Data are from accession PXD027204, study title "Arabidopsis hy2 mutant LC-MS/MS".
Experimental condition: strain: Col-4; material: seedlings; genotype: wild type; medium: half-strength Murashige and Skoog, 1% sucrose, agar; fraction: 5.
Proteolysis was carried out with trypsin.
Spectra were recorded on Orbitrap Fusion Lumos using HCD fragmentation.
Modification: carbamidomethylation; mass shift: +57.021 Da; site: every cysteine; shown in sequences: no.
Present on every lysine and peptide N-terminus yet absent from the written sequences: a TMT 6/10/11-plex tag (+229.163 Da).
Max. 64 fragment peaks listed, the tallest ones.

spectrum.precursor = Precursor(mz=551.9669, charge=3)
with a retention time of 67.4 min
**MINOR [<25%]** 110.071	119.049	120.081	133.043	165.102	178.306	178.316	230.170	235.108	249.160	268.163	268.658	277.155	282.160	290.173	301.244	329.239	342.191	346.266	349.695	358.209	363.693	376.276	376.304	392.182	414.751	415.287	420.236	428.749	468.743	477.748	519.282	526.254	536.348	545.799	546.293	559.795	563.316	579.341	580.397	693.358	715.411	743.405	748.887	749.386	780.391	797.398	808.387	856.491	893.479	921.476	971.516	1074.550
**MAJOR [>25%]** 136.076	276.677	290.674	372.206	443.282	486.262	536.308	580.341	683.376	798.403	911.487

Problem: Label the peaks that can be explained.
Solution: [(110.07, "immonium H"), (120.08, "immonium F"), (133.04, "immonium C(cam)"), (136.08, "immonium Y"), (230.17, "whole tag"), (249.16, "internal-YL-CO"), (268.66, "y2++"), (277.16, "internal-YL"), (282.16, "b3-NH3++"), (290.67, "b3++"), (301.24, "a1"), (329.24, "b1"), (342.19, "y3++"), (363.69, "b4-NH3++"), (372.21, "b4++"), (376.28, "y1"), (392.18, "internal-YLD"), (415.29, "a2"), (420.24, "b5-NH3++"), (428.75, "b5++"), (443.28, "b2"), (477.75, "b6-NH3++"), (486.26, "b6++"), (519.28, "y2-NH3"), (536.31, "y2"), (546.29, "precursor-NH3+++"), (559.80, "b7++"), (563.32, "b3-NH3"), (580.34, "b3"), (683.38, "y3"), (715.41, "a4"), (743.41, "b4"), (780.39, "y4-H2O"), (798.40, "y4"), (856.49, "b5"), (893.48, "y5-H2O"), (911.49, "y5"), (971.52, "b6"), (1074.55, "y6")]

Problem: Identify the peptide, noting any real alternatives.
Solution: VNHYLDFCK [99%]

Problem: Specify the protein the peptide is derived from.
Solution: Endochitinase At2g43610 (At2g43610, O22842), residues 261 to 269; it is shared, with other genes numbering 3.

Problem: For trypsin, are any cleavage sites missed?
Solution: No.

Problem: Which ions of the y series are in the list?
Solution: y1, y2, y3, y4, y5 and y6.

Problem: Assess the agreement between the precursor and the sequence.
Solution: Calculated m/z: 551.9656; error: +2.3 ppm.